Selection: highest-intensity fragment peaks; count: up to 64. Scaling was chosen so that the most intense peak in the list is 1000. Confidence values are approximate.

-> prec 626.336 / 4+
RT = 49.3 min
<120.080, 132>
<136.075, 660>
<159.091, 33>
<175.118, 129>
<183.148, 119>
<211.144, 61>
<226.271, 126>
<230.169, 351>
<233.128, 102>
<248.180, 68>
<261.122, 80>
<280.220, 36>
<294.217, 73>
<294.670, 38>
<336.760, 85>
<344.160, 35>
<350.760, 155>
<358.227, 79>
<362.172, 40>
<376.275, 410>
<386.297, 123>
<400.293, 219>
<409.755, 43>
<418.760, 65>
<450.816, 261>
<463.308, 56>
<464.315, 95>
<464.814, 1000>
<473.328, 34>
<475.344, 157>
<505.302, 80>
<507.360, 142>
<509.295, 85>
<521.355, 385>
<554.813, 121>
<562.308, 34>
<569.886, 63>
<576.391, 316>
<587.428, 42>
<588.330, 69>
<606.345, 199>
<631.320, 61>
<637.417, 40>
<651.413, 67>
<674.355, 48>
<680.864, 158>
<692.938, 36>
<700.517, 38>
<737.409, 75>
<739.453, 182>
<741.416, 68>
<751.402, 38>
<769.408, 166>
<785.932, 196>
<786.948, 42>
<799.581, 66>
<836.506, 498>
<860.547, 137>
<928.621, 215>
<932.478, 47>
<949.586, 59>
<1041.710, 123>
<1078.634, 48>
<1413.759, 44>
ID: [+229.1629]-QFTYYPLVEDK[+229.1629]EEVQR - 99%
Modified residues: a TMT 6/10/11-plex tag on the N-terminus and a TMT 6/10/11-plex tag on K11
Chemical formula: C109[13C]8H178N24[15N]2O34
Monoisotopic mass: 2501.3208 Da
Matched intensity: 29%
Cleavages seen: 9 of 15
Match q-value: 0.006
From protein: Nuclear factor NF-kappa-B p100 subunit (NFKB2, Q00653)
Organism: Homo sapiens
Residues whose order the peaks leave open: V8-D10, K11-Q15
Peak labels: 175.118: y1, 509.295: y6 2+, 680.864: y9 2+, 737.409: y10 2+, 785.932: y11 2+, 358.227: b1, 505.302: b2, 606.345: b3, 769.408: b4, 932.478: b5, 588.330: b3-H2O, 751.402: b4-H2O, 741.416: a4, 120.080: immonium F, 136.075: immonium Y, 230.169: cleaved tag

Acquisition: Species sampled: Homo sapiens. Experimental condition: strain: SaOS-2; material: osteosarcoma cells; tmt mix: MST4 overexpression and empty vector control, three replicates each. Proteolytic enzyme: trypsin. Fragmentation was carried out by HCD, with Orbitrap Fusion as the instrument.